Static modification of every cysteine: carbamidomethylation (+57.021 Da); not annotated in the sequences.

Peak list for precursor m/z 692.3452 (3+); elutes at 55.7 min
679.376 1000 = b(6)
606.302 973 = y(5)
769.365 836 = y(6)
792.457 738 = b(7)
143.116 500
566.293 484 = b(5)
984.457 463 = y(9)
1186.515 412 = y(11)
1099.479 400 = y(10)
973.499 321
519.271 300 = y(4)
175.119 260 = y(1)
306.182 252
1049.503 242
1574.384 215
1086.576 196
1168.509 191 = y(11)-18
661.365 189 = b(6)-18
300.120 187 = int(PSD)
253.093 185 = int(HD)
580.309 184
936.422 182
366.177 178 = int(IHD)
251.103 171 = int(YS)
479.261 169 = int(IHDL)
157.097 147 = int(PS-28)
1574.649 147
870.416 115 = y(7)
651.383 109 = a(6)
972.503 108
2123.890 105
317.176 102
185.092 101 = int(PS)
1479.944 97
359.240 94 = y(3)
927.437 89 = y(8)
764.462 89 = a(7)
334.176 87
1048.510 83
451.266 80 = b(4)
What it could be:
- VTIHDLIPSDGGTYSCIAR (firm, 99%)
Mods: only the fixed ones; Molecular formula: C89H143N25O30S; Source protein: Hemicentin-1 (A0A5K4FDL1); Location: 2838-2856; Species: Schistosoma mansoni; Order taken from the database: V1-H4, I17-A18

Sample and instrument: Material from Schistosoma mansoni was analysed. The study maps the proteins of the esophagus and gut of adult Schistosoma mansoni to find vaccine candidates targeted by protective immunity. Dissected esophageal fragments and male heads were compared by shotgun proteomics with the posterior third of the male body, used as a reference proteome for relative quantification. Sample conditions: material: esophageal fragment; time: adult, 45 days after mouse infection. For digestion, trypsin was used.